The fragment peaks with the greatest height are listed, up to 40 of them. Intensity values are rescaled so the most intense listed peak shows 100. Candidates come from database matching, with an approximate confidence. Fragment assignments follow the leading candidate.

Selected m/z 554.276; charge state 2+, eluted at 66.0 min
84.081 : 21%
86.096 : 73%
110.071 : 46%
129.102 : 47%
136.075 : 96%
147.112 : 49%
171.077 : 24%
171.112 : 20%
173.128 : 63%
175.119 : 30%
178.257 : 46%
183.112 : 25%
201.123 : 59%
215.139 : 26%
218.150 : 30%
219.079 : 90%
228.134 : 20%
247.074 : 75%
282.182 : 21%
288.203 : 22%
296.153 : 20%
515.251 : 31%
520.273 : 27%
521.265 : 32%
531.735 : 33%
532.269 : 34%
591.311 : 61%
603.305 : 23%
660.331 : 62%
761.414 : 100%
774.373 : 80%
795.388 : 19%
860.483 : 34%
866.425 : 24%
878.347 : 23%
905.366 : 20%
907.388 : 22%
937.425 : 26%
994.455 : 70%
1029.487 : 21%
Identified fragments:
* 175.119 = y1 +R
* 288.203 = y2 +I
* 532.269 = y4 +DE
* 603.305 = y5 +A
* 660.331 = y6 +G
* 774.373 = y7 +N
* 937.425 = y8 +Y
* 994.455 = y9 +G
* 171.112 = b2 +LG
* 515.251 = y4-NH3
* 86.096 = L/I immonium
* 136.075 = Y immonium
Matches:
* LGYNGADEIR [99%]
Calculated mass: 1106.5356 Da
Bond coverage: 8 of 9
Measured neutral mass: 1106.537 Da

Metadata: Sample conditions: organism: Saccharomyces cerevisiae. The protein sample was treated with trypsin for digestion. These are HCD spectra.